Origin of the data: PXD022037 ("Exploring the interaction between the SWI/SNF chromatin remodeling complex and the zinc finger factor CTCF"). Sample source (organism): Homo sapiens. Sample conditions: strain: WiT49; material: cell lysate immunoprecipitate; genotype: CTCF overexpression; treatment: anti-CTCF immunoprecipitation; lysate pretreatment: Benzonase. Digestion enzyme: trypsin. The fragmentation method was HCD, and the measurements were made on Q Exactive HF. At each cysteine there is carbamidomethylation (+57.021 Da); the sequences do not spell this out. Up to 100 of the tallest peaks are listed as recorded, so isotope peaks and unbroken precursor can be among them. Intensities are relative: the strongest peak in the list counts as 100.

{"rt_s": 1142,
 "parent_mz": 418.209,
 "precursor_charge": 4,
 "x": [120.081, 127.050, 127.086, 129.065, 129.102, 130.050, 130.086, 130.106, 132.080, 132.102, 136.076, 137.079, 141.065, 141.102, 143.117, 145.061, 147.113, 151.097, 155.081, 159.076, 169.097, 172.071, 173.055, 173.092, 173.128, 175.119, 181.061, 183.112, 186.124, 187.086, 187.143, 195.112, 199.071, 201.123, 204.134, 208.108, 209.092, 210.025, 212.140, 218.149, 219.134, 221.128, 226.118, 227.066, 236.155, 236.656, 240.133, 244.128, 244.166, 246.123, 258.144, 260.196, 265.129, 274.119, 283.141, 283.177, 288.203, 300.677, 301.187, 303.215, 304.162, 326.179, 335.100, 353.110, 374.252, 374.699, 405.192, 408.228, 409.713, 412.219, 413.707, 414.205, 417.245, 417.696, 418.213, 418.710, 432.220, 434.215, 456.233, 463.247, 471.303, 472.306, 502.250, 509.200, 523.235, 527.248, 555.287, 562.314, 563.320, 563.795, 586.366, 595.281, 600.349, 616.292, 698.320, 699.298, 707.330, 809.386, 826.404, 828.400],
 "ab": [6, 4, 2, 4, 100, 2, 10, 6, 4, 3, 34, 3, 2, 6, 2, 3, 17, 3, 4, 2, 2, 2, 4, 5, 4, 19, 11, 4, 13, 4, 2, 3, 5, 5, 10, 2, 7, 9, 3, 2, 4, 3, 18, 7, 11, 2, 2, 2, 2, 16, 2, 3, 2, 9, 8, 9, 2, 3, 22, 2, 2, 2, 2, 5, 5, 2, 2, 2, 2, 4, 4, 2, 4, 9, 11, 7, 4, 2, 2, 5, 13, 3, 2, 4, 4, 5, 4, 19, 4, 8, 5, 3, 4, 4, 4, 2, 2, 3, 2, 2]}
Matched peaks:
129.102: y1-H2O
130.086: y1-NH3
130.106: y1-H2O isotope
147.113: y1
151.097: y3++
186.124: y2-H2O
204.134: y2
227.066: b2-H2O
283.177: y3-H2O
300.677: y6++
301.187: y3
405.192: b8-NH3++
413.707: b8++
418.213: prec++++
555.287: y11-NH3++
563.795: y11++
600.349: y6
698.320: b7
809.386: b8-NH3
826.404: b8
Candidate: EDGNKPGKEDGNKPGK, probability 99%
Explained intensity: 38% | Bond coverage: 7 of 15 | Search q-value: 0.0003 | Protein match: Immunoglobulin G-binding protein A (spa, P38507) | Observed mass: 1668.807 Da